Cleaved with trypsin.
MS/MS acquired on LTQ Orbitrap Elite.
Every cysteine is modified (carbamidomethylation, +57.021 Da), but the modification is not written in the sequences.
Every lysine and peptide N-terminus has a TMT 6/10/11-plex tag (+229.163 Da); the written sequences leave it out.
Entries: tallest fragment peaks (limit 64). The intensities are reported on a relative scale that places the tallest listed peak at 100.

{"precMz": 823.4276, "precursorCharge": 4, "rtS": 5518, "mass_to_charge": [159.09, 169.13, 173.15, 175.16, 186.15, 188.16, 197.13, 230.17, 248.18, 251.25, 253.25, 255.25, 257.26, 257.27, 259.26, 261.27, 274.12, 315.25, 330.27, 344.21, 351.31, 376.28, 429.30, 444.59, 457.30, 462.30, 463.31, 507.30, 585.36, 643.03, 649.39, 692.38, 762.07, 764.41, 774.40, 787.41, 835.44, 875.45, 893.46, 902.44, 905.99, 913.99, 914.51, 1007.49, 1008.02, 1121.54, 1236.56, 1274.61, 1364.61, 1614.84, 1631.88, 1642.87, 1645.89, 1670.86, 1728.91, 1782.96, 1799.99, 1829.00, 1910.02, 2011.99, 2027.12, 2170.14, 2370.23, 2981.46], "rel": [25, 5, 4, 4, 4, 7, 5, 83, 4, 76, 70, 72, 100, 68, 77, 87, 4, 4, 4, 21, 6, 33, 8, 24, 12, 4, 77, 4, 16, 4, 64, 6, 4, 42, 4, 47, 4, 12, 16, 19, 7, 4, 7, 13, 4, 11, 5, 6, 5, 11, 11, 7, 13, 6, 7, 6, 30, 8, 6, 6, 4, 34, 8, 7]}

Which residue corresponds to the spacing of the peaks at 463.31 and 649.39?
A difference of 186.08 is observed; it matches tryptophan (W), residue mass 186.08.

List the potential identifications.
NLQSDDRESKPVVQDNNEDWSK
ID confidence: confident, 99%

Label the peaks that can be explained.
159.09 = W immonium, 230.17 = tag ion, 344.21 = b1, 376.28 = y1, 429.30 = a2, 457.30 = b2, 463.31 = y2, 585.36 = b3, 643.03 = b13+++, 649.39 = y3, 762.07 = b16+++, 764.41 = y4, 787.41 = b5, 835.44 = y17+++, 875.45 = y5-H2O, 893.46 = y5, 902.44 = b6, 905.99 = b12-NH3++, 914.51 = b12++, 1007.49 = y6, 1121.54 = y7, 1236.56 = y8, 1274.61 = b9, 1364.61 = y9, 1614.84 = b10-NH3, 1631.88 = b10, 1728.91 = b11, 1910.02 = b13-NH3, 2170.14 = b15

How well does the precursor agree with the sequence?
Since the calculated m/z is 823.4269, the error works out to +0.9 ppm.

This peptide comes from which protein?
EF-hand domain-containing protein (MGAL_10B079680, A0A8B6CJY1), residues 154 to 175.